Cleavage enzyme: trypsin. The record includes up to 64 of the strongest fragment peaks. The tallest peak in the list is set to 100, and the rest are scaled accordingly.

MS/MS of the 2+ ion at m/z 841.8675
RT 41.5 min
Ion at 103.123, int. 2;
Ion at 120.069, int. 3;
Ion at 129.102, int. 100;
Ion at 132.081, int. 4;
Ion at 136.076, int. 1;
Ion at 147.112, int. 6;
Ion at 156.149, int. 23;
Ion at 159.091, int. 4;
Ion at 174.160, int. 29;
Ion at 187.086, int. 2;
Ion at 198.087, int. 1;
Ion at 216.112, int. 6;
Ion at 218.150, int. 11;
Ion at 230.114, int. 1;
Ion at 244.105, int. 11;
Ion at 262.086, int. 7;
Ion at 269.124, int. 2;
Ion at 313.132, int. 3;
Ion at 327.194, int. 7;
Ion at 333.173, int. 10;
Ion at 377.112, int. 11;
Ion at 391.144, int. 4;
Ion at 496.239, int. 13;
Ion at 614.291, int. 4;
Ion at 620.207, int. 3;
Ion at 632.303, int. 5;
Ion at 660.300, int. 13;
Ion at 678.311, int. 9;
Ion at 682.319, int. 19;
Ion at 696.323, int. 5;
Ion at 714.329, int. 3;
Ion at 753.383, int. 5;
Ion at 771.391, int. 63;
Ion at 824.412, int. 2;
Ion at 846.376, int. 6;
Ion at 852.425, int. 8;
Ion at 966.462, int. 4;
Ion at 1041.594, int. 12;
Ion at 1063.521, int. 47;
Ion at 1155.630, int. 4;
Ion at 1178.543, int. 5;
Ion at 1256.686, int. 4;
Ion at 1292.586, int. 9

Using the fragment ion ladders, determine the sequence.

Neutral precursor mass: 1681.720 Da, from m/z 841.8675 at charge 2+.

y series read C-terminus first; origin at water plus a proton (19.018):
y1 147.112: +128.094 = K
y2 218.150: +71.038 = A
y3 333.173: +115.023 = D
y4 496.239: +163.066 = Y
y5 682.319: +186.080 = W
y7 852.425: +170.106 = a gap that fits A + V, or G + L/I (order open)
y8 966.462: +114.037 = N
y9 1063.521: +97.059 = P
y10 1178.543: +115.022 = D
y11 1292.586: +114.043 = N
Last y ion to whole peptide (MH+): 390.14 = a gap, not read here

The b-ion series, read from the N-terminus, with a start of 1.007 (one proton):
b2 244.105: +243.098 = a gap that fits D + Q, or E + N, or G + W (order open)
b3 391.144: +147.039 = M(+15.99)
b5 620.207: +229.063 = a gap that fits D + N (order open)

From these steps alone: [gap 243.098]M[Oxidation]NDPN[gap 170.106]WYDAK.

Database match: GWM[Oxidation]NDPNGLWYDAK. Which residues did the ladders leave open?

GW weighs 243.101, for the gap of 243.098.
GL weighs 170.106, for the gap of 170.106.
Whole peptide: calculated 1681.719 Da, measured 1681.720.

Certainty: very high, 99%
Assigned peaks:
129.102 → y1-18
136.076 → imm. Y
147.112 → y1
159.091 → imm. W
216.112 → a2
218.150 → y2
244.105 → b2
269.124 → int. PNG
333.173 → y3
377.112 → int. M[Oxidation]ND
391.144 → b3
496.239 → y4
620.207 → b5
682.319 → y5
852.425 → y7
966.462 → y8
1063.521 → y9
1178.543 → y10
1292.586 → y11